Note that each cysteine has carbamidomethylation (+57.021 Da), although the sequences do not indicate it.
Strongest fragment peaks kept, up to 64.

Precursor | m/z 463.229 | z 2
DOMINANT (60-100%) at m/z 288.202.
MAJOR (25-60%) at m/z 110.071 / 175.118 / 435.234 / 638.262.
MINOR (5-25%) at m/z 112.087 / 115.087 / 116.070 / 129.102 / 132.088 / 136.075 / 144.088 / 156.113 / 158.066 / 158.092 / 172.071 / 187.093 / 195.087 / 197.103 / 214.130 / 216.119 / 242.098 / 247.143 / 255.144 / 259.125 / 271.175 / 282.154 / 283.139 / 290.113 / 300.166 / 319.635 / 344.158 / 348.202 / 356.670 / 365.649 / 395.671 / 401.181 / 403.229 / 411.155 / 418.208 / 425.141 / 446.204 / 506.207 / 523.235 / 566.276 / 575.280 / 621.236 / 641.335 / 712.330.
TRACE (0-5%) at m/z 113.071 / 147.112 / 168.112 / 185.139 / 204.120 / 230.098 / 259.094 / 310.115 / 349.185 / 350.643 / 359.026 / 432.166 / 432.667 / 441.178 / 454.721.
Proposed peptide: GRHGDDLR
Probability: 0.90
Bonds covered: 5 of 7 | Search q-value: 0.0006
Fragment matches:
y1: 175.12
y2: 288.20
y3: 403.23
y5: 575.28
y6: 712.33
y6++: 356.67
b2: 214.13
b5: 523.24
b6: 638.26
b6++: 319.64
y1-NH3: 158.09
y2-NH3: 271.18
b2-NH3: 197.10
b5-NH3: 506.21
b6-NH3: 621.24
precursor-NH3++: 454.72
internal HG: 195.09
internal HGD: 310.12
internal HGDD: 425.14
imm H: 110.07
imm R-NH3: 112.09

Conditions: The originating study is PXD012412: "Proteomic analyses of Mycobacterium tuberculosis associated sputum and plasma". Species in the dataset: Mycobacterium tuberculosis and Homo sapiens. Conditions of this sample: extract: FASP tryptic digest. enzyme=trypsin. Setup: Q Exactive, HCD.